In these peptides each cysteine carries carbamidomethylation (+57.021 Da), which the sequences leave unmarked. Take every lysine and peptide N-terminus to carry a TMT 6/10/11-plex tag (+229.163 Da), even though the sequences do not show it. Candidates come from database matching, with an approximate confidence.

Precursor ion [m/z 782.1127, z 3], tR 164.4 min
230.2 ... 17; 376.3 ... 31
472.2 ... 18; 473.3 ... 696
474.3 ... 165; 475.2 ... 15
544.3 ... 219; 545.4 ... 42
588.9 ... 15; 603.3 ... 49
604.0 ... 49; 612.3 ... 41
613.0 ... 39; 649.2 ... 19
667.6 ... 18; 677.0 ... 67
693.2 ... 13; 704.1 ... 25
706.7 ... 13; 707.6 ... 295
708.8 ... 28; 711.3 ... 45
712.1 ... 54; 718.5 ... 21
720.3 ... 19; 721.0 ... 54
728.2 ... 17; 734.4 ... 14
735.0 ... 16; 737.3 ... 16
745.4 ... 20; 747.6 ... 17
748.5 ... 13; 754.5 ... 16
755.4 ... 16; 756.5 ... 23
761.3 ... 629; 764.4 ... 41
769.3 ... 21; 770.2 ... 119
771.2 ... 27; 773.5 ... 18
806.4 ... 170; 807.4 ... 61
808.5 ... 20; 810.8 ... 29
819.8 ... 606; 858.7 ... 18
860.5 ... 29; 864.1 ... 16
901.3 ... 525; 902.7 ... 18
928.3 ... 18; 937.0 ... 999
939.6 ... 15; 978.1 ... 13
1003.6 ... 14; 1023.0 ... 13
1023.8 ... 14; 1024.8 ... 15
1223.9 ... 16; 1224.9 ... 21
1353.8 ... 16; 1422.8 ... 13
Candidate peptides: {"LLEAGFYTVESVVYAPK": "firm, 99%"}
Chemical formula: C106[13C]8H176N20[15N]2O30
Intensity explained: 84%
Bonds covered: 8 of 16
Protein: DNA repair protein RAD51 homolog (PAPYR_4332, A0ABQ8UNL1)
Residues: 77-93
Species: Paratrimastix pyriformis
Marked peaks:
b15++: 937.0
y2: 473.3
b12-H2O++: 761.3
b13++: 819.8
b14++: 901.3
y4: 707.6
y3: 544.3
y5: 806.4
y2 iso1: 474.3
b12++: 770.2
b10++: 677.0
y5 iso1: 807.4
b9-H2O++: 603.3
b11-H2O++: 711.3
y3 iso1: 545.4
b9++: 612.3
y1: 376.3
b6: 860.5
y4 iso1: 708.8

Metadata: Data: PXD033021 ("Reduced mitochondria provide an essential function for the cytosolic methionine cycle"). In terms of species, the sample is from Paratrimastix pyriformis. The sample: material: cells; tmt channels: differential centrifugation subcellular fractions (LOPIT). The proteins had been digested by trypsin. How were the spectra acquired? On Orbitrap Fusion, using CID. Fragment masses are of low resolution, good to about 0.5 m/z.